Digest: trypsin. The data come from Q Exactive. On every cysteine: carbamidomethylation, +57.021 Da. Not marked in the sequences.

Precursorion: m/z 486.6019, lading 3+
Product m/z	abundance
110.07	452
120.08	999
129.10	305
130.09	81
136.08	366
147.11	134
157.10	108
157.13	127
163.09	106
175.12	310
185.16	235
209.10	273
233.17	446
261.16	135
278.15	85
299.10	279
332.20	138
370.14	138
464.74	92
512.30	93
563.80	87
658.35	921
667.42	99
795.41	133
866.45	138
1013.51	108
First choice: LFALFAHPAESVR
P(correct): 99%
Other candidates: none found
Molecular formula: C69H104N18O17
Calculated mass: 1456.7827 Da
Error: +0.8 ppm
Cleavages seen: 7 of 12
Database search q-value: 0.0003
Measured neutral mass: 1456.784 Da
Residues the ladder does not order: L1-F2, P8-V12
Explained peaks: y1 = 175.12; y6 = 658.35; y7 = 795.41; y8 = 866.45; y9 = 1013.51; y10²⁺ = 563.80; b2 = 261.16; b3 = 332.20; a2 = 233.17; AH internal = 209.10; H immonium = 110.07; F immonium = 120.08